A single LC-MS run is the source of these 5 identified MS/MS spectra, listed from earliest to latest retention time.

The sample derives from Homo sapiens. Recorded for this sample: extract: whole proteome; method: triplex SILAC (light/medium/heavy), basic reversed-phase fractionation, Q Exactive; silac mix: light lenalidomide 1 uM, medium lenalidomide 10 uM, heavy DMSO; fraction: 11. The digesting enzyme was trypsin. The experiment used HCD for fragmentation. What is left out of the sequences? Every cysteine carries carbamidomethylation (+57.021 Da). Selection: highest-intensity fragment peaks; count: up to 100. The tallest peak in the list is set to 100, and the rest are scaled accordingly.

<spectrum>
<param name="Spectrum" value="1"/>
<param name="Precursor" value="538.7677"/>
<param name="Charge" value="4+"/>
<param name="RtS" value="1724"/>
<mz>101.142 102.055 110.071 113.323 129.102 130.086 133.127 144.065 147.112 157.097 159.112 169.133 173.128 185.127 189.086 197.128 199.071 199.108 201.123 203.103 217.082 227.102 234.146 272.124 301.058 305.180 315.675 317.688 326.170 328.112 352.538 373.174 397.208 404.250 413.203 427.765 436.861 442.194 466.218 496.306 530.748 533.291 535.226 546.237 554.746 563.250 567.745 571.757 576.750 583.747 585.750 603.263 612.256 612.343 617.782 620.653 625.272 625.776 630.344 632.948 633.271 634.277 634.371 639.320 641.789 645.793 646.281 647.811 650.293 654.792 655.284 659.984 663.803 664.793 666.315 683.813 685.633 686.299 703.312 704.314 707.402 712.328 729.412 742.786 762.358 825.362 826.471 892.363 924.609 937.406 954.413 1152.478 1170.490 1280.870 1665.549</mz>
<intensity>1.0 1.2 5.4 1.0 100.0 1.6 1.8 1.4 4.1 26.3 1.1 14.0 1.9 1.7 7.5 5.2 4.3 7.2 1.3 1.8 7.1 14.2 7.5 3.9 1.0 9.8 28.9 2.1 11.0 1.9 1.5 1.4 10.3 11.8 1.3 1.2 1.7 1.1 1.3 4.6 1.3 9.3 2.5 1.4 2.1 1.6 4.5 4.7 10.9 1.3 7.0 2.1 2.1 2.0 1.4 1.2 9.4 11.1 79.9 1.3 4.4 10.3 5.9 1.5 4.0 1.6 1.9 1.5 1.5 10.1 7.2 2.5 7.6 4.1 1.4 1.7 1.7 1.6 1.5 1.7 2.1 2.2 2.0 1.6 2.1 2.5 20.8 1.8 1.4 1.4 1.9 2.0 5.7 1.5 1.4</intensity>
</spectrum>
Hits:
1) GVDTEDAHKSNATPVPEVASK | 0.99
PTMs: none | Monoisotopic mass: 2151.0444 Da | Protein: Neurabin-1 (PPP1R9A, Q9ULJ8) | Location: 265-285 | Organism: Homo sapiens | Precursor neutral mass: 2151.042 Da | Residues whose order the peaks leave open: G1-V2, E5-T13
Annotated peaks: 129.102: a2, 630.344: y6, 315.675: y6^2, 157.097: b2, 826.471: y8, 227.102: int. PE, 169.133: int. PV-CO, 404.250: y4, 326.170: int. VPE, 397.208: int. PEVA, 654.792: b13-H2O^2, 305.180: y3, 533.291: y5, 663.803: b13^2, 189.086: int. DT-CO, 234.146: y2, 199.108: int. TP, 655.284: b13-NH3^2, 217.082: int. DT, 110.071: imm. H, 197.128: int. PV, 199.071: int. DT-H2O, 147.112: y1, 272.124: b3, 712.328: b14^2, 612.343: y6-H2O, 729.412: y7, 130.086: y1-NH3, 703.312: b14-H2O^2, 373.174: b4, 102.055: imm. E

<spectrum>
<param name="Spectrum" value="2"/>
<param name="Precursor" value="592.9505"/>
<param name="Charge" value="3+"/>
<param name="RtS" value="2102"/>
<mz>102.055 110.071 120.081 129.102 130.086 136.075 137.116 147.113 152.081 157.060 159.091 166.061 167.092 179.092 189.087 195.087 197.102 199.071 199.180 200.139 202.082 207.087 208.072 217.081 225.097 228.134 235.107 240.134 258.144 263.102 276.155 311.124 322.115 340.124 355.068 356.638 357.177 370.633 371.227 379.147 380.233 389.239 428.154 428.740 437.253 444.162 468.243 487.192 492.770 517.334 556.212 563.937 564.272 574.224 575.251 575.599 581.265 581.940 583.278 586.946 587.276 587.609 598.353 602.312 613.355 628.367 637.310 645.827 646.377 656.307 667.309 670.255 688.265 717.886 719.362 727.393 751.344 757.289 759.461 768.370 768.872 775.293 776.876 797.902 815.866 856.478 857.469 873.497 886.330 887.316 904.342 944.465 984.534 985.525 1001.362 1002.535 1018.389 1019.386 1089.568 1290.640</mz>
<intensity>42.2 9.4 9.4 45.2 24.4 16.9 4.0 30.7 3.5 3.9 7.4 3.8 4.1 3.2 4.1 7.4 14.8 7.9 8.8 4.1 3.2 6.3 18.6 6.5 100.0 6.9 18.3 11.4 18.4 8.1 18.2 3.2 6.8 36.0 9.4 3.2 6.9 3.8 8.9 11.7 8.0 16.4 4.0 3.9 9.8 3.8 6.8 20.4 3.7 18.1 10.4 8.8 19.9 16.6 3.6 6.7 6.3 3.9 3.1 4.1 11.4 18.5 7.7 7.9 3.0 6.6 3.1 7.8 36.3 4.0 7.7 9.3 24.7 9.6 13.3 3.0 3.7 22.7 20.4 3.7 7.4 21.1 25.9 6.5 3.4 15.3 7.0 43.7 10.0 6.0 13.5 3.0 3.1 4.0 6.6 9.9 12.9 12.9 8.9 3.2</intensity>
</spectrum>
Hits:
1) SHDFSNSENLEKLEK | 0.99
PTMs: none | Monoisotopic mass: 1775.8326 Da | Protein: Protein mono-ADP-ribosyltransferase PARP12 (PARP12, Q9H0J9) | Location: 198-212 | Organism: Homo sapiens | Precursor neutral mass: 1775.830 Da | Residues whose order the peaks leave open: none
Annotated peaks: 225.097: b2, 129.102: y1-H2O, 873.497: y7, 102.055: imm. E, 646.377: y5, 340.124: b3, 147.113: y1, 776.876: y13^2, 688.265: b6, 130.086: y1-NH3, 757.289: b7-H2O, 775.293: b7, 759.461: y6, 487.192: b4, 587.609: parent-NH3^3 isotope, 258.144: y2-H2O, 235.107: int. FS, 276.155: y2, 517.334: y4, 574.224: b5, 389.239: y3, 856.478: y7-NH3, 197.102: a2, 904.342: b8, 719.362: y12^2, 1019.386: b9 isotope, 1018.389: b9, 379.147: b7-H2O^2, 587.276: parent-NH3^3, 556.212: b5-H2O, 886.330: b8-H2O, 1002.535: y8, 437.253: y7^2, 110.071: imm. H, 120.081: imm. F, 670.255: b6-H2O, 371.227: y3-H2O, 1089.568: y9, 563.937: y14^3, 263.102: int. DF, 380.233: y6^2, 602.312: y10^2, 199.071: int. SE-H2O, 645.827: y11^2, 228.134: int. NL, 357.177: int. ENL, 322.115: b3-H2O, 628.367: y5-H2O, 1001.362: b9-NH3, 217.081: int. SE, 207.087: b2-H2O, 887.316: b8-NH3, 189.087: int. SE-CO, 586.946: parent-H2O^3, 200.139: int. NL-CO, 985.525: y8-NH3, 428.740: y7-NH3^2, 444.162: b8-NH3^2, 751.344: b13^2, 768.370: y13-NH3^2, 492.770: y8-H2O^2, 815.866: b14^2, 202.082: int. SN, 1290.640: y11, 984.534: y8-H2O, 637.310: y11-NH3^2

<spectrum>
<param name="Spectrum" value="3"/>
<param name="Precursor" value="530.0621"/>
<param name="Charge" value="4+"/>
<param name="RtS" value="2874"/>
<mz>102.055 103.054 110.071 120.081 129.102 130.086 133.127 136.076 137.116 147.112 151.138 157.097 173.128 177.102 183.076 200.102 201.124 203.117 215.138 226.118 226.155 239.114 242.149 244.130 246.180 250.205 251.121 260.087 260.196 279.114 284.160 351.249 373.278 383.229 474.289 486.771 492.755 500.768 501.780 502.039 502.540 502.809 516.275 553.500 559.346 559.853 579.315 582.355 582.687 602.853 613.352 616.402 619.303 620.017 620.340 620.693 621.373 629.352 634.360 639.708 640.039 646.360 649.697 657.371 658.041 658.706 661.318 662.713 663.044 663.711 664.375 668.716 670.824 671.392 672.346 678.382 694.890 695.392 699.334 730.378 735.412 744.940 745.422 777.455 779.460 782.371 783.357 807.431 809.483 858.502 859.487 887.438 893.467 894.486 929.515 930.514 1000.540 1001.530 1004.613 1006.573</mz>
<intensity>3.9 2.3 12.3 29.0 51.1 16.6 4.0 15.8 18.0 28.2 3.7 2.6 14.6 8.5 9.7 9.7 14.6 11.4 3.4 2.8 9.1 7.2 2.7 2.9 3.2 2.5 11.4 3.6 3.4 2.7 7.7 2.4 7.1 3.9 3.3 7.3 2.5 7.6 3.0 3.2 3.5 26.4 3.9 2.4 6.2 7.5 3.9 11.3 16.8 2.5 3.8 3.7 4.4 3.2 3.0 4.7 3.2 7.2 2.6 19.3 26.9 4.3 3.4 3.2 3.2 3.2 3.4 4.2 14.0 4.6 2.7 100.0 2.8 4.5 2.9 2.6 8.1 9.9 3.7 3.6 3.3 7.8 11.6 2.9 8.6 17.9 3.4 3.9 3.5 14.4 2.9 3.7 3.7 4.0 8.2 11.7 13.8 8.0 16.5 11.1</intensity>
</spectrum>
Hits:
1) ISGDKKLEEIPKYKDLLK | 0.99
PTMs: none | Monoisotopic mass: 2116.2144 Da | Protein: 26S proteasome non-ATPase regulatory subunit 12 (PSMD12, O00232) | Location: 290-307 | Organism: Homo sapiens | Precursor neutral mass: 2116.219 Da | Residues whose order the peaks leave open: L7-E9, P11-K12, K14-D15
Annotated peaks: 668.716: y17^3, 129.102: y1-H2O, 147.112: y1, 640.039: y16^3 isotope, 502.809: y8^2, 639.708: y16^3, 582.687: y14^3 isotope, 130.086: y1-NH3, 1004.613: y8, 136.076: imm. Y, 201.124: b2, 173.128: a2, 1000.540: b9, 745.422: int. PKYKDL, 582.355: y14^3, 779.460: y6, 929.515: b16^2, 744.940: y12^2, 500.768: b9^2, 559.853: y9^2 isotope, 629.352: b6, 373.278: y3, 559.346: y9^2, 620.693: y15^3, 102.055: imm. E, 616.402: y5, 260.087: int. SGD, 260.196: y2, 620.017: b16^3

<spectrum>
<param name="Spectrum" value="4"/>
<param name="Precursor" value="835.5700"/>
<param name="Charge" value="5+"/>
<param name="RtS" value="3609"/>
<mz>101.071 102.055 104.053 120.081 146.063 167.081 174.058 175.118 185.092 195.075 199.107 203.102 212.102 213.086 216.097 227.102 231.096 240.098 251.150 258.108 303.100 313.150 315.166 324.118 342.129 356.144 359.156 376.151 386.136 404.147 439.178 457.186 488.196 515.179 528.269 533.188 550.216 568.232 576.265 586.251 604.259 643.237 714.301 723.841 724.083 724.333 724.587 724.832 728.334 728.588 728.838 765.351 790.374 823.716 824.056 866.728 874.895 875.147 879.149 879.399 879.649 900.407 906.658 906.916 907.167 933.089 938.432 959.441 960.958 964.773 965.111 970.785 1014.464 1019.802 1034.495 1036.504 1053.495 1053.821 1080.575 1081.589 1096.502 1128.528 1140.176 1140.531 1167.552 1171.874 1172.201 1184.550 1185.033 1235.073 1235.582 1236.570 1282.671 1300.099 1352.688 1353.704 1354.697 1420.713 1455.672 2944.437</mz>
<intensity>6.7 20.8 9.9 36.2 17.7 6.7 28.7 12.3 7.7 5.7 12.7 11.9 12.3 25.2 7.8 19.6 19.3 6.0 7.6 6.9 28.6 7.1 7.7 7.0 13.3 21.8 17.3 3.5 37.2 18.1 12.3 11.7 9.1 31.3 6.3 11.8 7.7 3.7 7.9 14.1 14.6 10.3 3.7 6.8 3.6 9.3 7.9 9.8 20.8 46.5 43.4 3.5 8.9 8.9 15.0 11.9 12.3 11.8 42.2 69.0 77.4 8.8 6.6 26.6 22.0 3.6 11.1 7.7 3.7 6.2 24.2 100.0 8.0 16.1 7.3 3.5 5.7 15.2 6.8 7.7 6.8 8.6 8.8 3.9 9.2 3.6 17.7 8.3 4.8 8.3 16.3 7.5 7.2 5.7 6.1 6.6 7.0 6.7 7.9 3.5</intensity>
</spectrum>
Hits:
1) [+42.0106]-METEQPEETFPNTETNGEFGKRPAEDMEEEQAFKR | 0.99
PTMs: acetylation on the N-terminus | Monoisotopic mass: 4172.8215 Da | Protein: Heterogeneous nuclear ribonucleoprotein K (HNRNPK, P61978) | Location: 1-35 | Organism: Homo sapiens | Precursor neutral mass: 4172.814 Da | Residues whose order the peaks leave open: P6-E7, N16-E18, G20-E25, E28-K34
Annotated peaks: 970.785: y25^3, 386.136: b3-H2O, 120.081: imm. F, 515.179: b4-H2O, 174.058: b1, 303.100: b2, 356.144: int. PEE, 102.055: imm. E, 404.147: b3, 146.063: a1, 359.156: int. TEQ, 1235.582: y21^2 isotope, 1019.802: y26^3, 1053.821: y27^3 isotope, 824.056: y21^3 isotope, 604.259: int. PEETF, 175.118: y1, 866.728: y22^3, 533.188: b4, 938.432: y24^3, 643.237: b5-H2O, 104.053: imm. M, 1167.552: y9, 488.196: int. ETEQ, 823.716: y21^3, 900.407: y23^3, 1184.550: y20^2, 1235.073: y21^2, 1455.672: y25^2, 1034.495: y17^2, 313.150: int. PNT, 1096.502: y28^3, 101.071: imm. Q, 964.773: b25^3, 1053.495: y27^3, 960.958: y16^2, 1171.874: y30^3, 1036.504: y8, 376.151: a3

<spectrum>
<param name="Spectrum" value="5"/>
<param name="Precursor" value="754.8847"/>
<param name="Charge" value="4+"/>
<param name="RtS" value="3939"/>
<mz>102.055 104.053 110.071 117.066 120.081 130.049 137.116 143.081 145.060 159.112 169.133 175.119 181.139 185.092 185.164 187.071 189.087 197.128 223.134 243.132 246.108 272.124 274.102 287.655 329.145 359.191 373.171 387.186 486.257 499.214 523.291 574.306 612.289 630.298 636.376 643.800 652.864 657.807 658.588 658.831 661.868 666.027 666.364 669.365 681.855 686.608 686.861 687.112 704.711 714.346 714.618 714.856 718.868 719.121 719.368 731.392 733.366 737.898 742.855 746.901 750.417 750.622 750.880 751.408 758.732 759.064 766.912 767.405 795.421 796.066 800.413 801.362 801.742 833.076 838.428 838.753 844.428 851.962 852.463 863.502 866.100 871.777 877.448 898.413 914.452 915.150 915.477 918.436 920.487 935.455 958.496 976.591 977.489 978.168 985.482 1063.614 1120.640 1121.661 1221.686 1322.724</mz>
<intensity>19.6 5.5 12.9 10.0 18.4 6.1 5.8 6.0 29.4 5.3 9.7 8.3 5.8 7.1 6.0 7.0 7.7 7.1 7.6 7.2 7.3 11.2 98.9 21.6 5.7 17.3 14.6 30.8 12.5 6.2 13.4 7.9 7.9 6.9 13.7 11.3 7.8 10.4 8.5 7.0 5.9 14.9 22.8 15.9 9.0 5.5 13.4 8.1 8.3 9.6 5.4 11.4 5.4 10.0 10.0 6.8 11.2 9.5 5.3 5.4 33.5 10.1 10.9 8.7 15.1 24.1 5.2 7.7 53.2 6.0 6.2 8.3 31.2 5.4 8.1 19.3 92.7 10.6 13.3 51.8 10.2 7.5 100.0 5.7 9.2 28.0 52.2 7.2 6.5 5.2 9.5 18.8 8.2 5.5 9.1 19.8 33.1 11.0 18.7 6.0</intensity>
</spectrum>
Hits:
1) SGEIVQEYDRHLGAVNTIVFVDENRR | 0.99
PTMs: none | Monoisotopic mass: 3015.5162 Da | Protein: Pre-mRNA-processing factor 17 (CDC40, O60508) | Location: 407-432 | Organism: Homo sapiens | Precursor neutral mass: 3015.510 Da | Residues whose order the peaks leave open: S1-G2, Y8-D9, N16-V19, F20-D22, N24-R25
Annotated peaks: 877.448: y22^3, 274.102: b3, 844.428: y21^3, 795.421: y14^2, 915.477: y23^3 isotope, 801.742: y20^3, 387.186: b4, 145.060: b2, 915.150: y23^3, 759.064: y19^3 isotope, 666.364: y17^3 isotope, 287.655: y4^2, 102.055: imm. E, 120.081: imm. F, 359.191: a4, 758.732: y19^3, 666.027: y17^3, 686.861: y23^4 isotope, 852.463: y15^2 isotope, 110.071: imm. H, 486.257: b5, 851.962: y15^2, 657.807: b11^2, 750.622: parent-NH3^4, 719.368: y24^4 2nd isotope, 719.121: y24^4 isotope, 117.066: a2, 714.346: b12^2, 681.855: y11^2, 175.119: y1, 687.112: y23^4 2nd isotope, 574.306: y4, 223.134: y3^2, 246.108: a3, 243.132: int. EI, 918.436: y7-NH3, 187.071: int. GE, 731.392: y12^2, 920.487: y16^2, 686.608: y23^4, 718.868: y24^4, 742.855: b13^2, 766.912: y13^2, 935.455: y7